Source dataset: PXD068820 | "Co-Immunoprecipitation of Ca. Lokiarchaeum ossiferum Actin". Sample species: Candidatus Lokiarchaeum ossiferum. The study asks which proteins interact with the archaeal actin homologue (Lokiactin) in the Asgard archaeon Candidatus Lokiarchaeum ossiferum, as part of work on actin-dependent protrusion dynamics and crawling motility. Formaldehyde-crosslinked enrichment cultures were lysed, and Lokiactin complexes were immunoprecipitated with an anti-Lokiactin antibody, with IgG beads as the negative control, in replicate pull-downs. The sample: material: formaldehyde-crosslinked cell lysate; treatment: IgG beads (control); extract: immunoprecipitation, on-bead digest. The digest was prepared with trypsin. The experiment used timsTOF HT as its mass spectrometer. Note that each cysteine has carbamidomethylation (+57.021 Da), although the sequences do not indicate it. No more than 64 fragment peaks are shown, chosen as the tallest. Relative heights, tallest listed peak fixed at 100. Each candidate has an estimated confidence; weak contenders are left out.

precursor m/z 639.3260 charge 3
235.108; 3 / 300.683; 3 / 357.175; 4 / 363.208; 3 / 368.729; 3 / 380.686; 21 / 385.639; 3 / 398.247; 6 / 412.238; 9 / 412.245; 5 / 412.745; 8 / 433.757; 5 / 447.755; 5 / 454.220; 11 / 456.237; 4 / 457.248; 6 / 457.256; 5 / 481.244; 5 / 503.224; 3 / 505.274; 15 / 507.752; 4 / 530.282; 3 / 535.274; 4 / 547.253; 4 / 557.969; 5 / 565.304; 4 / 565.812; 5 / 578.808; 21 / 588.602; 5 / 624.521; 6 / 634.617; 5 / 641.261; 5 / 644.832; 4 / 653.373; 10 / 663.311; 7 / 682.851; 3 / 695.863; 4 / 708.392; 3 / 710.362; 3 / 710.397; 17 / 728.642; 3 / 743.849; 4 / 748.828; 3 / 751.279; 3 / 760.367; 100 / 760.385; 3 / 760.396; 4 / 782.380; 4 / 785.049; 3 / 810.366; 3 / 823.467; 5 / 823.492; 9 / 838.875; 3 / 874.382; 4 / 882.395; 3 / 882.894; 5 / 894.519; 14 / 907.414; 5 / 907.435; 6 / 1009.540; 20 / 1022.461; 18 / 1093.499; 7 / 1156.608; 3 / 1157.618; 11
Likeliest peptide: SNRVPVGLADFPEMVER [0.99]
Modified residues: none
Formula: C83H134N24O26S
Calculated monoisotopic mass: 1914.9622 Da
Precursor error: -3.1 ppm
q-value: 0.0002
Protein: S-adenosylmethionine synthase (NEF87_002542, A0ABY6HTQ9)
Observed mass: 1914.956 Da
Order not fixed by the main ion series: S1-V4, P5-V6, E13-R17
Labelled peaks: y5 (663.311) | y6 +P (760.367) | y6++ (380.686) | y7 +F (907.435) | y7++ (454.220) | y8 +D (1022.461) | y9 +A (1093.499) | y9++ (547.253) | b4 (457.248) | b6 +PV (653.373) | b7 +G (710.397) | b8++ +L (412.245) | b9 +A (894.519) | b10 +D (1009.540) | b10++ (505.274) | b11 +F (1156.608) | b11++ (578.808) | y8-NH3++ (503.224) | b13-H2O++ (682.851) | internal GLAD (357.175)